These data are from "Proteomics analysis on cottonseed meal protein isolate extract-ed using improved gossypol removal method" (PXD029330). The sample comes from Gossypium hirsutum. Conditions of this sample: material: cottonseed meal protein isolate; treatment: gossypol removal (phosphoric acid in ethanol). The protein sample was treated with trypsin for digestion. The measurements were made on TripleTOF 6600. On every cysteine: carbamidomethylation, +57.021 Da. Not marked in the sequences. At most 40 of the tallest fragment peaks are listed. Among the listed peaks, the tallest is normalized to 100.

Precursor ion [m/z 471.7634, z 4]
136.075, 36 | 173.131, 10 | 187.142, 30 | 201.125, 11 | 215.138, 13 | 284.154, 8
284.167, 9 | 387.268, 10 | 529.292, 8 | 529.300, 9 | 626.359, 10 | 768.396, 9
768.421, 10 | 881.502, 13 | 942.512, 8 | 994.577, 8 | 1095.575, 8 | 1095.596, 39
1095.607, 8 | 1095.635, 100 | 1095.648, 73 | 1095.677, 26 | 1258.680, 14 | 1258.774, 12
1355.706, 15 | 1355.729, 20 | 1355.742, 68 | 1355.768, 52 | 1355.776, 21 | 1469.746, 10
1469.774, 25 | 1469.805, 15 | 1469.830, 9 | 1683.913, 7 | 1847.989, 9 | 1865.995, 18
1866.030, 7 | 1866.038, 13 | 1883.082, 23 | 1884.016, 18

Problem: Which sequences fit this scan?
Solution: LSTINPYTILHHSIFK [99%]

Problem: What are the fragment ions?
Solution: 1095.635 is y9, 1355.742 is y11, 136.075 is imm Y, 1469.805 is y12, 1258.680 is y10, 881.502 is y7, 201.125 is b2, 173.131 is a2, 768.421 is y6, 626.359 is b6, 529.300 is b5, 994.577 is y8, 1683.913 is y14